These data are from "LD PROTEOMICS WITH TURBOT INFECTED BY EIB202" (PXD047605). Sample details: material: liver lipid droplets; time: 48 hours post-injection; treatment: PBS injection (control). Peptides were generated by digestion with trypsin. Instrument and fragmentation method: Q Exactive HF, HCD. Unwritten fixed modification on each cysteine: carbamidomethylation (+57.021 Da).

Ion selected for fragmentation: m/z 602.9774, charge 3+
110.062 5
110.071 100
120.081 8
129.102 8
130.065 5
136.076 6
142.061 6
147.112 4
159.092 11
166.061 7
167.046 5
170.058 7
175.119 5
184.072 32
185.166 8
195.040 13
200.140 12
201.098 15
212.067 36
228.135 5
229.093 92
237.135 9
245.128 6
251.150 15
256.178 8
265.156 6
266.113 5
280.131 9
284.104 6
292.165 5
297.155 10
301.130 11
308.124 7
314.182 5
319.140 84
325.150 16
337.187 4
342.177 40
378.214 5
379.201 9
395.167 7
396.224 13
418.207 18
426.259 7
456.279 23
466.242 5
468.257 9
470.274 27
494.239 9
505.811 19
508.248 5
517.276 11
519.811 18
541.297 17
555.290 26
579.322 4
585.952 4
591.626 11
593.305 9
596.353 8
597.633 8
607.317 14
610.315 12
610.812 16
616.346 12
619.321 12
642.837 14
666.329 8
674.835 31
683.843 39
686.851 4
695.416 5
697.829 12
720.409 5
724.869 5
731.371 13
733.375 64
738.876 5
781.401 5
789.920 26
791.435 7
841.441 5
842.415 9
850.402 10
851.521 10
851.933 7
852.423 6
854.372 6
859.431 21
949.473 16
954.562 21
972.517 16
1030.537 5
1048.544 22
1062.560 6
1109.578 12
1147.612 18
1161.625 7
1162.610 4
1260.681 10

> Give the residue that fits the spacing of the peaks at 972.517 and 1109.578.
Delta = 137.061; match: histidine (H) (residue mass 137.059).

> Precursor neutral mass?
It comes to 1805.910 Da, via (m/z − 1.00728) × 3.

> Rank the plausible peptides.
NNLVEQHIQDVVVHY
P(correct): 99%

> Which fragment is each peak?
110.071  imm(H)
136.076  imm(Y)
200.140  internal NL-CO
201.098  a2
212.067  b2-NH3
228.135  internal NL
229.093  b2
237.135  internal VH
251.150  internal HI
301.130  y2-H2O
314.182  a3
319.140  y2
325.150  b3-NH3
342.177  b3
395.167  internal EQH
418.207  y3
494.239  internal VEQH
508.248  internal EQHI
517.276  y4
555.290  y9²⁺
610.315  y10-H2O²⁺
610.812  y10-NH3²⁺
616.346  y5
619.321  y10²⁺
674.835  y11-H2O²⁺
683.843  y11²⁺
686.851  b12-NH3²⁺
724.869  y12-NH3²⁺
731.371  y6
733.375  y12²⁺
781.401  y13-NH3²⁺
789.920  y13²⁺
859.431  y7
972.517  y8
1109.578  y9

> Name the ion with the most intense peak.
At m/z 110.071 the ion is imm(H), which denotes the immonium ion of histidine.

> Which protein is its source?
Dolichyl-diphosphooligosaccharide--protein glycosyltransferase subunit 1 (F2P81_013008, A0A6A4STM7), residues 410 to 424 (other genes whose proteins hold it: 1).

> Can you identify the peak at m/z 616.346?
m/z: 616.346 | Ion: y5 | Description: the last 5 residues (VVVHY), charge 1+